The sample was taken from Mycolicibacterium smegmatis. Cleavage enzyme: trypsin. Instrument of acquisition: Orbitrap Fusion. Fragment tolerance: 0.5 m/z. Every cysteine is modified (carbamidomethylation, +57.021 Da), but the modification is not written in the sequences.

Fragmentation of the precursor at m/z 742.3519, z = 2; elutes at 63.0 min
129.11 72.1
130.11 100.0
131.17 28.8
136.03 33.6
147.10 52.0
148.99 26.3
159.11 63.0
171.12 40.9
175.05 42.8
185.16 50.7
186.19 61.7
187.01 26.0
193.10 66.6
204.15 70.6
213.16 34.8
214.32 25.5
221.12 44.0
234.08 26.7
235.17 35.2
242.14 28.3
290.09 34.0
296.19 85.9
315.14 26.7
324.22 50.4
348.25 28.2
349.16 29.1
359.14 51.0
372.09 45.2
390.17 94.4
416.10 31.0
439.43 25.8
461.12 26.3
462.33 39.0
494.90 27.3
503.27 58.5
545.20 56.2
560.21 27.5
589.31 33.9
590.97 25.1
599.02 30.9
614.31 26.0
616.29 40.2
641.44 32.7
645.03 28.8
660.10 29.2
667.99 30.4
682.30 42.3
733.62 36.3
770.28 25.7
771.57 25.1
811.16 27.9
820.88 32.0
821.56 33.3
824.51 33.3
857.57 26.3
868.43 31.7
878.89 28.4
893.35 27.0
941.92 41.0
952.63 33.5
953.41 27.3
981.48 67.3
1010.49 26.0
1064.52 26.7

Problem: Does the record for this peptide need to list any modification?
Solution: The answer is no.

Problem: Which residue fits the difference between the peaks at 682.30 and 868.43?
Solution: Difference 186.13, in line with tryptophan (W) (residue mass 186.08).

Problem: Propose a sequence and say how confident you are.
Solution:
- HWDNEWLIGEGK 99%

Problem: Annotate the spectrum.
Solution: 147.10 y1+, 204.15 y2+, 390.17 y4+, 503.27 y5+, 616.29 y6+, 324.22 b2+, 682.30 b5+, 868.43 b6+, 981.48 b7+, 129.11 y1-H2O+, 315.14 y3-H2O+, 296.19 a2+, 733.62 prec-H2O++, 159.11 W immonium

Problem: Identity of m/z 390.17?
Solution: Peak at m/z 390.17, assigned y4+: the last 4 residues (GEGK), charge 1+.

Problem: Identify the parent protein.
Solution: Homoserine O-acetyltransferase (MSMEI_6590, I7GG46), residues 74 to 85 (shared; other genes: 1).

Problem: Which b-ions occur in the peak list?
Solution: b2, b5, b6 and b7.

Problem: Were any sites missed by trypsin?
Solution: None.